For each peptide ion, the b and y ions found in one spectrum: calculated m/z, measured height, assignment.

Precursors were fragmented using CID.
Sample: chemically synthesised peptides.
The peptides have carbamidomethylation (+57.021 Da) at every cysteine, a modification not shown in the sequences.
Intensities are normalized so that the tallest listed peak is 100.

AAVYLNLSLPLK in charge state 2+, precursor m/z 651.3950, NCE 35
242.150: 7 = b3 | 260.197: 4 = y2 | 335.729: 2 = y6 2+ | 357.250: 88 = y3
392.750: 1 = y7 2+ | 405.213: 12 = b4 | 449.292: 2 = y8 2+ | 470.334: 100 = y4
518.297: 20 = b5 | 530.824: 7 = y9 2+ | 557.366: 29 = y5 | 580.358: 26 = y10 2+
615.876: 17 = y11 2+ | 632.340: 7 = b6 | 670.450: 8 = y6 | 745.424: 8 = b7
784.493: 11 = y7 | 832.456: 53 = b8 | 897.577: 9 = y8 | 945.540: 66 = b9
1060.640: 8 = y9 | 1155.677: 66 = b11 | 1159.708: 3 = y10

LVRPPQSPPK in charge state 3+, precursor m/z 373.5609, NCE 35
185.134: 15 = b3 2+ | 213.160: 9 = b2 | 214.629: 2 = y4 2+ | 341.218: 3 = y3
346.216: 9 = b6 2+ | 389.732: 2 = b7 2+ | 428.250: 7 = y4 | 453.761: 100 = y8 2+
503.296: 19 = y9 2+

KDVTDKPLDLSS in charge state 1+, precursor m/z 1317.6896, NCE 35
444.245: 3 = b4 | 559.272: 24 = b5 | 631.330: 13 = y6 | 687.367: 72 = b6
759.425: 59 = y7 | 784.420: 3 = b7 | 874.452: 8 = y8 | 897.504: 20 = b8
975.499: 8 = y9 | 1012.531: 100 = b9 | 1074.568: 46 = y10 | 1125.615: 92 = b10
1189.595: 18 = y11 | 1212.647: 63 = b11

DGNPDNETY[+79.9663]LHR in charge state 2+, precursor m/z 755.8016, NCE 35
287.099: 2 = b3 | 312.178: 4 = y2 | 425.262: 7 = y3 | 499.178: 2 = b5
506.716: 4 = y7 2+ | 564.229: 2 = y8 2+ | 613.221: 100 = b6 | 668.292: 7 = y4
669.777: 8 = y10 2+ | 698.288: 32 = y11 2+ | 742.264: 2 = b7 | 769.339: 14 = y5
843.312: 1 = b8 | 898.382: 3 = y6 | 1012.425: 12 = y7 | 1086.341: 2 = b9
1127.452: 3 = y8 | 1199.425: 1 = b10 | 1224.505: 7 = y9 | 1336.484: 4 = b11

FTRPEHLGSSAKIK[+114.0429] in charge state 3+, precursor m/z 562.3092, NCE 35
249.123: 2 = b2 | 261.156: 12 = y1 | 330.706: 1 = y5 2+ | 374.240: 12 = y2
384.693: 79 = b6 2+ | 402.732: 3 = y7 2+ | 405.224: 6 = b3 | 441.235: 77 = b7 2+
459.274: 12 = y8 2+ | 469.746: 58 = b8 2+ | 502.277: 13 = b4 | 513.262: 26 = b9 2+
527.804: 8 = y9 2+ | 556.778: 36 = b10 2+ | 573.372: 13 = y4 | 592.296: 4 = b11 2+
631.320: 13 = b5 | 640.852: 5 = y11 2+ | 656.344: 15 = b12 2+ | 660.404: 23 = y5
712.886: 16 = b13 2+ | 718.902: 6 = y12 2+ | 747.436: 33 = y6 | 768.379: 87 = b6
769.426: 37 = y13 2+ | 804.457: 100 = y7 | 881.463: 3 = b7 | 917.541: 14 = y8
938.484: 1 = b8

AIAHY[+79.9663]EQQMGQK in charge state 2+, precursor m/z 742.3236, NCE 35
275.171: 1 = y2 | 332.193: 11 = y3 | 393.224: 7 = b4 | 447.181: 2 = b7 2+
463.233: 15 = y4 | 511.211: 6 = b8 2+ | 576.731: 3 = b9 2+ | 591.292: 7 = y5
605.242: 2 = b10 2+ | 614.744: 87 = y9 2+ | 636.254: 15 = b5 | 650.263: 100 = y10 2+
669.271: 2 = b11 2+ | 706.805: 8 = y11 2+ | 719.350: 11 = y6 | 765.297: 9 = b6
848.393: 20 = y7 | 893.355: 12 = b7 | 1021.414: 19 = b8 | 1091.423: 42 = y8
1152.454: 19 = b9 | 1209.476: 7 = b10 | 1228.482: 7 = y9 | 1299.519: 5 = y10
1337.534: 11 = b11

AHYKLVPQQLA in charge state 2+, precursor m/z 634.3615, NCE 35
209.103: 5 = b2 | 331.198: 3 = y3 | 372.167: 5 = b3 | 469.266: 1 = b8 2+
500.262: 2 = b4 | 533.296: 32 = b9 2+ | 556.309: 90 = y5 | 589.838: 100 = b10 2+
598.843: 4 = y10 2+ | 613.346: 9 = b5 | 655.377: 6 = y6 | 712.414: 99 = b6
809.467: 2 = b7 | 896.556: 3 = y8 | 937.525: 6 = b8 | 1059.620: 11 = y9
1065.584: 2 = b9

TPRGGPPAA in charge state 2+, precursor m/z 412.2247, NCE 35
258.145: 8 = y3 | 283.656: 8 = b6 2+ | 332.182: 44 = b7 2+ | 355.198: 13 = y4
361.701: 5 = y8 2+ | 367.701: 100 = b8 2+ | 469.252: 11 = b5 | 566.305: 8 = b6
625.342: 1 = y7 | 734.394: 3 = b8

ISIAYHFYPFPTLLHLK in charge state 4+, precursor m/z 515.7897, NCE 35
201.123: 13 = b2 | 385.245: 2 = b4 | 397.256: 2 = y3 | 411.266: 30 = y7 2+
484.800: 7 = y8 2+ | 498.253: 11 = b8 2+ | 504.950: 2 = y12 3+ | 510.340: 7 = y4
533.326: 9 = y9 2+ | 546.779: 4 = b9 2+ | 559.305: 9 = y13 3+ | 582.984: 22 = y14 3+
600.987: 4 = b15 3+ | 614.858: 83 = y10 2+ | 620.313: 43 = b10 2+ | 623.424: 7 = y5
638.682: 4 = b16 3+ | 649.689: 100 = y16 3+ | 688.392: 4 = y11 2+ | 719.364: 4 = b12 2+
724.472: 7 = y6 | 821.524: 22 = y7 | 873.972: 4 = y14 2+

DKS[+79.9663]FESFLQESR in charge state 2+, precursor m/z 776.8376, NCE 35
244.129: 16 = b2 | 262.151: 12 = y2 | 387.639: 3 = b6 2+ | 390.206: 1 = y6 2+
391.194: 15 = y3 | 411.128: 4 = b3 | 461.173: 3 = b7 2+ | 498.243: 4 = y8 2+
517.715: 2 = b8 2+ | 519.252: 36 = y4 | 558.196: 4 = b4 | 571.777: 9 = y9 2+
581.744: 3 = b9 2+ | 632.336: 40 = y5 | 646.266: 10 = b10 2+ | 655.277: 19 = y10 2+
687.239: 24 = b5 | 689.782: 7 = b11 2+ | 719.324: 100 = y11 2+ | 866.437: 69 = y7
921.339: 5 = b7 | 995.479: 35 = y8 | 1034.423: 8 = b8 | 1142.548: 48 = y9
1162.482: 9 = b9 | 1291.524: 10 = b10 | 1309.546: 21 = y10 | 1378.556: 2 = b11

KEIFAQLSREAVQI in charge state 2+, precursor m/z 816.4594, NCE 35
258.145: 1 = b2 | 260.160: 4 = y2 | 359.229: 2 = y3 | 371.229: 3 = b3
430.266: 1 = y4 | 518.297: 3 = b4 | 537.309: 2 = b9 2+ | 589.334: 6 = b5
601.830: 3 = b10 2+ | 637.349: 21 = b11 2+ | 686.883: 40 = b12 2+ | 687.891: 23 = y12 2+
715.410: 9 = y6 | 717.393: 7 = b6 | 750.912: 100 = b13 2+ | 802.442: 15 = y7
830.477: 6 = b7 | 915.526: 12 = y8 | 917.509: 7 = b8 | 1043.584: 13 = y9
1073.610: 9 = b9 | 1114.621: 13 = y10 | 1202.653: 7 = b10 | 1261.690: 11 = y11
1273.690: 16 = b11 | 1372.758: 49 = b12 | 1374.774: 9 = y12 | 1503.817: 5 = y13